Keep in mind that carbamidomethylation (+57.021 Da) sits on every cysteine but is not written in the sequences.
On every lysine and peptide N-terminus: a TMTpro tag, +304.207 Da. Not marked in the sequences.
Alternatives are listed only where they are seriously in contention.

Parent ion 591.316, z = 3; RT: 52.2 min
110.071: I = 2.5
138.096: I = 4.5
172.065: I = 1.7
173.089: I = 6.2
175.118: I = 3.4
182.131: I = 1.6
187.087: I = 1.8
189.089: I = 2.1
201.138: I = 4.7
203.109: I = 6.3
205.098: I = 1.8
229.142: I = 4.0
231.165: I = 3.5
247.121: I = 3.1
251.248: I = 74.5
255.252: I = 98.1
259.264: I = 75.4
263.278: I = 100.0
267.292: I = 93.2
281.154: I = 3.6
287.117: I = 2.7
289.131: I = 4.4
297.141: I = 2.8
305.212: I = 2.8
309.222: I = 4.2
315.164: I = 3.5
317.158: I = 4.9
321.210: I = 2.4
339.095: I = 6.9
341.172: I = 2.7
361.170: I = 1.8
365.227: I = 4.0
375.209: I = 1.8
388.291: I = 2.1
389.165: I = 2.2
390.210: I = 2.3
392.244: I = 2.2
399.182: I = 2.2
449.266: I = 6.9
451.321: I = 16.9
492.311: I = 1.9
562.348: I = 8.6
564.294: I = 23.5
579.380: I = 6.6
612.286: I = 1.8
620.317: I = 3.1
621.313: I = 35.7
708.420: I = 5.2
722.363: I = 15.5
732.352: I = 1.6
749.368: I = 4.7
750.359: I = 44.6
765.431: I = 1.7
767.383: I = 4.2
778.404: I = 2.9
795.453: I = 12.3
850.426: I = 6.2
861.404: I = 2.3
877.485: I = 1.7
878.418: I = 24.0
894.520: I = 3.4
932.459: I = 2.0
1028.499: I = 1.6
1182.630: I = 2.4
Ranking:
1) SGDGEQVSEQK (0.99)
Elemental formula: C61[13C]14H124N16[15N]4O28; Theoretical neutral mass: 1770.9245 Da; Explained intensity: 28%; Cleavages seen: 10 of 10; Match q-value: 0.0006; Taxon: Cricetulus griseus
Fragment ions: 451.321 = y1 +K, 579.380 = y2 +Q, 708.420 = y3 +E, 795.453 = y4 +S, 894.520 = y5 +V, 392.244 = b1 +S, 449.266 = b2 +G, 564.294 = b3 +D, 621.313 = b4 +G, 750.359 = b5 +E, 878.418 = b6 +Q, 562.348 = y2-NH3, 877.485 = y5-NH3, 732.352 = b5-H2O, 722.363 = a5, 850.426 = a6, 315.164 = int. QVS, 305.212 = cleaved tag

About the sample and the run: The sample derives from Cricetulus griseus. Sample conditions: run type: fraction series; strain: CHO-K1 GS; material: cells; extract: tryptic peptides, high pH reversed-phase fraction; fraction: fraction 1. The proteins underwent trypsin digestion. Spectra were acquired on timsTOF Pro.